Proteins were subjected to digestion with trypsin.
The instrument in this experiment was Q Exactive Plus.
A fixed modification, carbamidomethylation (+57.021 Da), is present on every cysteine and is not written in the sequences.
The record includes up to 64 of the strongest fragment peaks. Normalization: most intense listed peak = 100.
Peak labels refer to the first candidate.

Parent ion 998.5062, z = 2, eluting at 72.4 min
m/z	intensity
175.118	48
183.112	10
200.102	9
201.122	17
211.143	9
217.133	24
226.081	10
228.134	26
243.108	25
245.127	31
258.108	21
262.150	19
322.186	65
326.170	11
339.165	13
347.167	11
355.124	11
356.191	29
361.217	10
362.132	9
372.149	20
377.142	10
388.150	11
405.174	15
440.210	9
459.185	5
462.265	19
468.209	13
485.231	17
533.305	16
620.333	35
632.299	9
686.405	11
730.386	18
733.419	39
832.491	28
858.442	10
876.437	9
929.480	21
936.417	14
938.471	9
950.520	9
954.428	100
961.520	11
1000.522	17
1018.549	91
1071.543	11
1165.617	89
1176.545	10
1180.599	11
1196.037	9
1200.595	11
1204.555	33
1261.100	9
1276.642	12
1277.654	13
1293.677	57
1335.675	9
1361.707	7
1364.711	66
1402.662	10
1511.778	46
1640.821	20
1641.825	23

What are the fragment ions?
1018.55 y(10)
1165.62 y(11)
1364.71 y(13)
1293.68 y(12)
175.12 y(1)
1511.78 y(14)
733.42 y(7)
620.33 y(6)
356.19 b(3)
832.49 y(8)
228.13 b(2)
243.11 internal-NQ
1641.83 y(15) iso1
258.11 internal-QE
1640.82 y(15)
372.15 internal-NQE
262.15 y(2)
462.27 y(4)
201.12 internal-LS
485.23 b(4)
533.31 y(5)
405.17 internal-QEF
468.21 b(4)-17
1277.65 y(12)-17 iso1
339.17 b(3)-17
1276.64 y(12)-17
961.52 y(9)
361.22 y(3)
183.11 internal-LS-18
632.30 b(5)
876.44 y(16)-17(2+)
200.10 internal-AQ

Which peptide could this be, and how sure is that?
1. LNQEFAQFGEVLSATVSR - 99%

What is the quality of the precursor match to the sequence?
Theoretical m/z 998.5104; mass error -4.2 ppm.

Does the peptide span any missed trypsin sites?
Zero missed sites.

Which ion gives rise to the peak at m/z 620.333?
The ion y(6) gives the peak at m/z 620.333; it corresponds to the last 6 residues (SATVSR), charge 1+.

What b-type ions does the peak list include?
b2, b3, b4 and b5.